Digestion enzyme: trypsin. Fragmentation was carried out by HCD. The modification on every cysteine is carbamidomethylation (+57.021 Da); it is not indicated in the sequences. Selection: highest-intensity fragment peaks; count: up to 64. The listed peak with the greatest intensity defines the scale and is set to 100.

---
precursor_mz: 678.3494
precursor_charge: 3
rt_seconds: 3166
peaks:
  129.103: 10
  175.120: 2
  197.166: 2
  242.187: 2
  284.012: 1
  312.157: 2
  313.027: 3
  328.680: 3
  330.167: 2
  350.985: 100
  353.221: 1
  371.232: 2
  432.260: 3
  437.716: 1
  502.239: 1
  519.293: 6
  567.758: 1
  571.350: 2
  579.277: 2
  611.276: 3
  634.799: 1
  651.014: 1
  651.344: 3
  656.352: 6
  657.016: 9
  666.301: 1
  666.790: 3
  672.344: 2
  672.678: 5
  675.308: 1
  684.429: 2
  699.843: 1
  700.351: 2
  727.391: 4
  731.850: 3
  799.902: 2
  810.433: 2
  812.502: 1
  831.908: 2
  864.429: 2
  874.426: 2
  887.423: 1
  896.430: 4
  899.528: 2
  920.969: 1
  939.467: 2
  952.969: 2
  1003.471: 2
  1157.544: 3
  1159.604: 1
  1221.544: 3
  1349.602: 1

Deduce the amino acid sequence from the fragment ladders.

Neutral mass 2032.026 Da (precursor m/z 678.3494, 3+).

Beginning at water plus a proton (19.018), read the y ions from the C-terminus:
y1 175.120: +156.102 = R
y 432.260: +257.140 = a gap that may be E + K, or R + T (this step gives no order)
y 519.293: +87.033 = S
y 656.352: +137.059 = H
y 727.391: +71.039 = A
y 874.426: +147.035 = M(+15.99)
y 1003.471: +129.045 = E
y 1221.544: +218.073 = a gap that may be A + M(+15.99), or M + S (this step gives no order)
y 1349.602: +128.058 = Q
Spacing between the final y ion and MH+: 683.43 = residues not identified by this step

b series, read from the N-terminus, beginning at a proton (1.007):
b2 242.187: +241.180 = a gap that may be K + L/I (this step gives no order)
b3 371.232: +129.045 = E
b5 571.350: +200.118 = a gap that may be L/I + S, or T + V (this step gives no order)
b6 684.429: +113.079 = L/I
b8 899.528: +215.099 = a gap that may be N + T, or Q + S (this step gives no order)
b10 1159.604: +260.076 = a gap that may be E + M (this step gives no order)

Given the precursor mass, the b ion at 899.528 and the y ion at 1221.544 break bonds that are 87.03 apart: S
Given the precursor mass, the b ion at 899.528 and the y ion at 1003.471 break bonds that are 131.04 apart: M

Combined: <gap 241.180>E<gap 200.118>LQSMEM(ox)AHS<gap 257.140>R. These steps give only the mass of each gap. Each L may be isoleucine.

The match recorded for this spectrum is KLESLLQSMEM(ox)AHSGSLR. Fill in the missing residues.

- KL: calculated 241.179, observed 241.180
- SL: calculated 200.116, observed 200.118
- GSL: calculated 257.138, observed 257.140
The peptide's calculated mass is 2032.008 Da.

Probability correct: 0.99
Assignments:
175.120 → y1
242.187 → b2
312.157 → internal-LES-H2O
328.680 → y6 2+
330.167 → internal-LES
353.221 → b3-H2O
371.232 → b3
432.260 → y4
437.716 → y8 2+
502.239 → y9 2+
519.293 → y5
567.758 → y10 2+
571.350 → b5
579.277 → y11-CH4SO 2+
611.276 → y11 2+
656.352 → y6
657.016 → precursor-CH4SO 3+
666.301 → y12-H2O 2+
666.790 → y12-NH3 2+
672.344 → precursor-H2O 3+
672.678 → precursor-NH3 3+
675.308 → y12 2+
684.429 → b6
727.391 → y7
731.850 → y13 2+
799.902 → y15-CH4SO 2+
810.433 → y8-CH4SO
831.908 → y15 2+
864.429 → y16-CH4SO 2+
874.426 → y8
887.423 → y16-H2O 2+
896.430 → y16 2+
899.528 → b8
920.969 → y17-CH4SO 2+
939.467 → y9-CH4SO
952.969 → y17 2+
1003.471 → y9
1157.544 → y11-CH4SO
1159.604 → b10
1221.544 → y11
1349.602 → y12